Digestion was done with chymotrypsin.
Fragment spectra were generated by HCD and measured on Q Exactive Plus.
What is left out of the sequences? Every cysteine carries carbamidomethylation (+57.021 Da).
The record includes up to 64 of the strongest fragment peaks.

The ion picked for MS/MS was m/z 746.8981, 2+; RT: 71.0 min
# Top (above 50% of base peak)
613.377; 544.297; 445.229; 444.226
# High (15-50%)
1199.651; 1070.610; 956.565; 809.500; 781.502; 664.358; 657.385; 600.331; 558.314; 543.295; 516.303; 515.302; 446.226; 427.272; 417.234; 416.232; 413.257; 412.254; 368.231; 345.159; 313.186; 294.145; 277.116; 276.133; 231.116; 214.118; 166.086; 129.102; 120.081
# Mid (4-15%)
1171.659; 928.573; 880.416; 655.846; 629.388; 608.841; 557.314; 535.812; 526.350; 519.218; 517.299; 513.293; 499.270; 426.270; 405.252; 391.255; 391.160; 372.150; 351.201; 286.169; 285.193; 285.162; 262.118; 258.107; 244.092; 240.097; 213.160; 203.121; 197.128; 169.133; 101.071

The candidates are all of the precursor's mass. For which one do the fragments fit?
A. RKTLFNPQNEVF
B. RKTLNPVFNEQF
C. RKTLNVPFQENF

B
The counts of b and y ions that match are 2 for A, 12 for B and 7 for C.

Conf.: 0.99
Fragment matches: [(101.071, "Q immonium"), (120.081, "F immonium"), (166.086, "y1"), (276.133, "y2-H2O"), (277.116, "y2-NH3"), (294.145, "y2"), (372.150, "int. NEQ"), (391.160, "int. FNE"), (405.252, "b7(2+)"), (519.218, "y4-H2O"), (535.812, "b9(2+)"), (600.331, "b10(2+)"), (613.377, "b5"), (655.846, "b11-NH3(2+)"), (664.358, "b11(2+)"), (781.502, "a7"), (809.500, "b7"), (880.416, "y7"), (928.573, "a8"), (956.565, "b8"), (1070.610, "b9"), (1171.659, "a10"), (1199.651, "b10")]